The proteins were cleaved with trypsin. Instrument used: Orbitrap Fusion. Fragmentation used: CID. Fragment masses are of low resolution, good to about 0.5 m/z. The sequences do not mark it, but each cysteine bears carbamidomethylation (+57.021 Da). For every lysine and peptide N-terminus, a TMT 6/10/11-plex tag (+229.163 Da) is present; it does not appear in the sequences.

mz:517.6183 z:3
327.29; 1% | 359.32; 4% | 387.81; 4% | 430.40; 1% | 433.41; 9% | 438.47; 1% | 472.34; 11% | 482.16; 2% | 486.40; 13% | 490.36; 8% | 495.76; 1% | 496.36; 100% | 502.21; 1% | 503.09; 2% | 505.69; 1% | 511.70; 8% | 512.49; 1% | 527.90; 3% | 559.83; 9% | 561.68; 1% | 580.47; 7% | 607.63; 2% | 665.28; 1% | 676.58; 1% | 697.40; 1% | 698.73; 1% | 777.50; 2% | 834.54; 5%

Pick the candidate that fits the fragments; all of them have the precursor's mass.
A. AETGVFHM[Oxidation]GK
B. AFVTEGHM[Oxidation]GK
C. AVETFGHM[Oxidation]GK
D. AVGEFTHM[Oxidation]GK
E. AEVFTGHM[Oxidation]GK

E
Per candidate, the matched b and y ions number 9 for A, 9 for B, 9 for C, 6 for D and 13 for E.

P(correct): 99%
Labelled peaks: y5++ (387.81); y2+ (433.41); b7++ (486.40); b8++ (559.83); y3+ (580.47); b5+ (777.50); b6+ (834.54)